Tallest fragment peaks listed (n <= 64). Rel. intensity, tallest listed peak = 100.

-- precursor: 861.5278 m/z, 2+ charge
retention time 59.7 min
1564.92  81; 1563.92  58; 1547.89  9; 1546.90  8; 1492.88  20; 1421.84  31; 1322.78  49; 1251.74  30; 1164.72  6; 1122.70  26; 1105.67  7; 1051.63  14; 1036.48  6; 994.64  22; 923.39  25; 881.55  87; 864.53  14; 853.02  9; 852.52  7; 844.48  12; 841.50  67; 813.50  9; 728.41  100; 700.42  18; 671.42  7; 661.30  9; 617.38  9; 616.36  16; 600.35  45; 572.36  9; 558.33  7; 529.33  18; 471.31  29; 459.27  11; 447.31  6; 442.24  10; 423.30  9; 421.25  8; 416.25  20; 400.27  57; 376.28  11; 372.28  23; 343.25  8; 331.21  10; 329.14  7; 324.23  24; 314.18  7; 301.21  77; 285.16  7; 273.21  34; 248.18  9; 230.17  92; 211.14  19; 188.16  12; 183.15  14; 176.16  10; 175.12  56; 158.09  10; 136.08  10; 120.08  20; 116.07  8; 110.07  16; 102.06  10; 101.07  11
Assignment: (tmt)-AVAEQIPLLVQGVR
Assignment confidence: 0.99
Calculated monoisotopic mass: 1721.0402 Da
Error: +0.5 ppm
Explained intensity: 72%
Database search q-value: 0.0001
Interpreted peaks:
1564.92  81 (n/a); 1563.92  58 (n/a); 1547.89  9 (n/a); 1546.90  8 (n/a); 1492.88  20 (n/a); 1421.84  31 (y13); 1322.78  49 (y12); 1251.74  30 (y11); 1164.72  6 (b9); 1122.70  26 (y10); 1105.67  7 (y10-NH3); 1051.63  14 (b8); 1036.48  6 (n/a); 994.64  22 (y9); 923.39  25 (n/a); 881.55  87 (y8); 864.53  14 (y8-NH3); 853.02  9 (parent-NH3++); 852.52  7 (parent-H2O++); 844.48  12 (n/a); 841.50  67 (b6); 813.50  9 (a6); 728.41  100 (b5); 700.42  18 (a5); 671.42  7 (y6); 661.30  9 (n/a); 617.38  9 (n/a); 616.36  16 (n/a); 600.35  45 (b4); 572.36  9 (a4); 558.33  7 (y5); 529.33  18 (n/a); 471.31  29 (b3); 459.27  11 (y4); 447.31  6 (n/a); 442.24  10 (y4-NH3); 423.30  9 (internal PLLV); 421.25  8 (n/a); 416.25  20 (n/a); 400.27  57 (b2); 376.28  11 (n/a); 372.28  23 (a2); 343.25  8 (n/a); 331.21  10 (y3); 329.14  7 (internal AEQ); 324.23  24 (internal IPL); 314.18  7 (y3-NH3); 301.21  77 (b1); 285.16  7 (internal VQG); 273.21  34 (a1); 248.18  9 (n/a); 230.17  92 (cleaved tag); 211.14  19 (internal IP); 188.16  12 (n/a); 183.15  14 (internal IP-CO); 176.16  10 (n/a); 175.12  56 (y1); 158.09  10 (y1-NH3); 136.08  10 (n/a); 120.08  20 (n/a); 116.07  8 (n/a); 110.07  16 (n/a); 102.06  10 (Imm-E); 101.07  11 (Imm-Q)

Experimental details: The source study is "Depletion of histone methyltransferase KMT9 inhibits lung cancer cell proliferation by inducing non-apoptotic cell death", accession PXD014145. Sampled organism(s): Homo sapiens. The sample: strain: A549; material: cells; time: 3 days after transfection; medium: DMEM with 10% fetal calf serum; mixed conditions: siControl and siKMT9alpha knock-down, 4 replicates each. The sample was digested using trypsin. The instrument was Q Exactive, and the fragmentation method was HCD.